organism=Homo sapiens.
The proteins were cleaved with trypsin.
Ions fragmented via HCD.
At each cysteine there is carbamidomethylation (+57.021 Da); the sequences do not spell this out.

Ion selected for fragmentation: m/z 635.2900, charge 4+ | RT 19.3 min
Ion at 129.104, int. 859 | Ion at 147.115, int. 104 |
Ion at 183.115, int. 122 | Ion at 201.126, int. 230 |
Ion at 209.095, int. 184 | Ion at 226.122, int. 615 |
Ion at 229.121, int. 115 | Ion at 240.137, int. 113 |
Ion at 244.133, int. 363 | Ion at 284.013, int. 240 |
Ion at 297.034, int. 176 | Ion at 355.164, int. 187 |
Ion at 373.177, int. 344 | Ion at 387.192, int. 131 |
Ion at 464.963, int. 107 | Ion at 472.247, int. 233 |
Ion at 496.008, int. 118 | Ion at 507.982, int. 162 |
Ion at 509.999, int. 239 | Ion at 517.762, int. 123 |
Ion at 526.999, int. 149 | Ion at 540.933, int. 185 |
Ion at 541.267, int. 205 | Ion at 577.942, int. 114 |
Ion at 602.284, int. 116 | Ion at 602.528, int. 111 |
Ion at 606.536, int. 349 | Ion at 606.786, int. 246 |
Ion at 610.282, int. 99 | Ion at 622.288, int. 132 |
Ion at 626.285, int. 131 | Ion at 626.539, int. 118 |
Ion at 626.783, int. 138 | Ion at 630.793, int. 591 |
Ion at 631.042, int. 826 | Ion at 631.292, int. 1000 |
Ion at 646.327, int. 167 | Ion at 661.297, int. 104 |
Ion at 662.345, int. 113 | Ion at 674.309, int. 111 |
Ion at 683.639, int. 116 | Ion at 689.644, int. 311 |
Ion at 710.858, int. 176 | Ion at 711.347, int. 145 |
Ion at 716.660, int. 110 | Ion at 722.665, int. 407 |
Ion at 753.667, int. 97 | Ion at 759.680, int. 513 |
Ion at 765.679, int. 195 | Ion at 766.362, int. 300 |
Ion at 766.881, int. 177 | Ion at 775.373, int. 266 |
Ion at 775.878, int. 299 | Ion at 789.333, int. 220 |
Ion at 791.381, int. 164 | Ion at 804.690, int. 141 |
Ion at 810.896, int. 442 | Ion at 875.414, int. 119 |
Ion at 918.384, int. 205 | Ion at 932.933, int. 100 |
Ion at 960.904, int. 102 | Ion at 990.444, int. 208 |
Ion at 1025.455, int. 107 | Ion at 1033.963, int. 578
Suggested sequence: DKEVSDDEAEEKEDKEEEKEK
Conf.: 99%
Chemical formula: C102H164N26O49
Theoretical neutral mass: 2537.1140 Da
Matched intensity: 75%
Cleavages seen: 15 of 20
From protein: Heat shock protein HSP 90-alpha (HSP90AA1, P07900)
Protein's organism: Homo sapiens
Measured neutral mass: 2537.131 Da
Residues the ladder does not order: K12-E13, D14-K15, E17-E20
Matched peaks: 631.292: precursor-NH3++++ iso1; 129.104: y1-H2O; 631.042: precursor-NH3++++; 226.122: b2-H2O; 630.793: precursor-H2O++++; 1033.963: y17++; 810.896: y13++; 722.665: y18+++; 244.133: b2; 606.536: y20++++; 373.177: b3; 689.644: y17+++; 766.362: y12-H2O++; 775.878: y12++ iso1; 775.373: y12++; 606.786: y20++++ iso1; 472.247: b4; 201.126: int EV-CO; 789.333: b7; 990.444: y16++; 918.384: b8; 541.267: b5-H2O; 765.679: y19+++; 355.164: b3-H2O; 540.933: y13+++; 710.858: y11++; 646.327: y10++; 791.381: y6; 622.288: y15+++; 387.192: y6-H2O++; 626.285: b16+++; 517.762: y8++; 875.414: y14++; 229.121: int EV; 662.345: y5; 674.309: b6; 1025.455: y17-NH3++; 147.115: y1; 932.933: y15++